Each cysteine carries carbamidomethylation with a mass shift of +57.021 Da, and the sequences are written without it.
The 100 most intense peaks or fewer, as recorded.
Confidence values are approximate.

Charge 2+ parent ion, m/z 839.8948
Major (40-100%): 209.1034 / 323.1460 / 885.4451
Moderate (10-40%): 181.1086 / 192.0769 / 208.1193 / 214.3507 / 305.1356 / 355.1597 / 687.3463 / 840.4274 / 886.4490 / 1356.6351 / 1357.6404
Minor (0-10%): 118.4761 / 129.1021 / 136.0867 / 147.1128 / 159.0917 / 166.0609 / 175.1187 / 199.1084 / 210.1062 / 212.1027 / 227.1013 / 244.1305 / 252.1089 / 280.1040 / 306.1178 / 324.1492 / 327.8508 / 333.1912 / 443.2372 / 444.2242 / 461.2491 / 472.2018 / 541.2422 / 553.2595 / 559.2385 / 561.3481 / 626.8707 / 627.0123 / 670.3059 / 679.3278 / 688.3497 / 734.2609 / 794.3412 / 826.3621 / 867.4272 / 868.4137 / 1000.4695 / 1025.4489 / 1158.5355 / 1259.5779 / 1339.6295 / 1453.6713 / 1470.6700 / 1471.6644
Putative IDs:
#1 AHNPTGTDPTPEQWK 99%
Mods: none
Elemental formula: C73H107N21O25
Calculated monoisotopic mass: 1677.7747 Da
Precursor mass error: +0.2 ppm
Intensity explained: 83%
Bonds covered: 10 of 14
Cleavage: one end was not made by the enzyme
Order not fixed by the main ion series: A1-H2, G6-T7, P9-T10, P11-E12
Peak annotations:
b2	209.10
y7	885.45
b3	323.15
y5	687.35
y12	1356.64
b3-H2O	305.14
y12 13C	1357.64
y7 13C	886.45
internal PEQ	355.16
a2	181.11
y5 13C	688.35
internal PTGTD	472.20
y2	333.19
internal HN	252.11
b2 13C	210.11
imm(W)	159.09
y13	1470.67
b8	794.34
b3-NH3	306.12
internal PTPEQ	553.26
y3-NH3	444.22
y12-NH3++	670.31
internal NP	212.10
y10	1158.54
y3-H2O	443.24
internal PE	227.10
b3 13C	324.15
y3	461.25
y12-NH3	1339.63
y1	147.11
y11	1259.58
y13 13C	1471.66
y7-H2O	867.43
y8	1000.47
y7-NH3	868.41
y13-NH3	1453.67
internal PEQW	541.24
y1-H2O	129.10
internal PT	199.11

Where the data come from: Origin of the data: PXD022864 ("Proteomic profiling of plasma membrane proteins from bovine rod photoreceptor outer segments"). Organisms in this study: Bos taurus and Mus musculus. Experimental condition: material: retina serial section; section number: 4. The protease here was trypsin. Instrument = Q Exactive HF; fragmentation = HCD.